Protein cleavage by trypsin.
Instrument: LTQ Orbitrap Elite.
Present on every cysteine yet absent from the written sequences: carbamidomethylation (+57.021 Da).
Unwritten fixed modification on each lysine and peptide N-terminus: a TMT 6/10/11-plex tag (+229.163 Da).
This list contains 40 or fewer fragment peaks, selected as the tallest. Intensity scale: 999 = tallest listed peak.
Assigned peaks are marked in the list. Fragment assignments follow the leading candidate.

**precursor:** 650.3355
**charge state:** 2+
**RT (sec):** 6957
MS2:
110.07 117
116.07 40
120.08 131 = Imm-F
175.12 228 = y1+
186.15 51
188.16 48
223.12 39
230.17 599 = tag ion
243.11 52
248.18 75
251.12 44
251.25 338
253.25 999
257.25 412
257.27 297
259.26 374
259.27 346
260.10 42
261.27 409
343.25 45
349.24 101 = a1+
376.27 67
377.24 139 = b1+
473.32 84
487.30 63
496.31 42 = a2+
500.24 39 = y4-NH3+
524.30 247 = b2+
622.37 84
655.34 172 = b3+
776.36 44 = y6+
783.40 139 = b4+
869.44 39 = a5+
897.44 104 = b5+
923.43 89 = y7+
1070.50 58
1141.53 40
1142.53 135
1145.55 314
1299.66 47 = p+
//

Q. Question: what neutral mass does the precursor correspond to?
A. The neutral mass is 1298.656 Da, from (m/z − 1.00728) × 2.

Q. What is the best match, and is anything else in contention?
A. FFMQNVER, confident

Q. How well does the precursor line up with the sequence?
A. The expected m/z is 650.3395, making the error -6.1 ppm.

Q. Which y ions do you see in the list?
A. y1, y6 and y7.

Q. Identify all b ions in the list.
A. b1, b2, b3, b4 and b5.

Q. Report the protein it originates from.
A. Isoleucine--tRNA ligase, cytoplasmic (MGAL_10B019699, A0A8B6DZ60), residues 663 to 670.